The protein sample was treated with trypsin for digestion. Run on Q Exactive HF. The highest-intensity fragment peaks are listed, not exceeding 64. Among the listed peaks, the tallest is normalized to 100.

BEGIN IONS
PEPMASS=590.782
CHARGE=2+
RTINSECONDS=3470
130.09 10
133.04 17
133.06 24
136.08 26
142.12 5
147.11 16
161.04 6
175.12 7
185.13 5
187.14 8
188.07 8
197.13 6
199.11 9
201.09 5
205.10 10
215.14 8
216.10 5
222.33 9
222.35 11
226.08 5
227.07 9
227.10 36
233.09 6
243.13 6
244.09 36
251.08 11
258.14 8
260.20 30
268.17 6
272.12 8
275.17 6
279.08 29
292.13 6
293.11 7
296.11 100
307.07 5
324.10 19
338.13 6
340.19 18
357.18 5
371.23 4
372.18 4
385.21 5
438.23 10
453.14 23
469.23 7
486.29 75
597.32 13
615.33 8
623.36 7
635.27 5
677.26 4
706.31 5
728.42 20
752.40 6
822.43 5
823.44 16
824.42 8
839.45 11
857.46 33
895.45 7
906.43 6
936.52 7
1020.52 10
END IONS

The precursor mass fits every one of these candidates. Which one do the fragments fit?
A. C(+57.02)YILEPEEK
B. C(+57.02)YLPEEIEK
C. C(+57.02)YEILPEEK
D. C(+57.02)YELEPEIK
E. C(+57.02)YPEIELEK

D, which is C(+57.02)YELEPEIK.

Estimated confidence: 0.99
Peak annotations:
296.11	a2
486.29	y4
227.10	internal-EP
857.46	y7
260.20	y2
136.08	imm Y
453.14	b3
728.42	y6
324.10	b2
340.19	internal-LEP
133.04	a1
147.11	y1
597.32	y5-H2O
839.45	y7-H2O
1020.52	y8
130.09	y1-NH3
199.11	internal-EP-CO
615.33	y5
215.14	internal-EL-CO
293.11	internal-YE
469.23	internal-ELEP
243.13	internal-EL
371.23	y3-H2O
677.26	b5-H2O
372.18	internal-ELE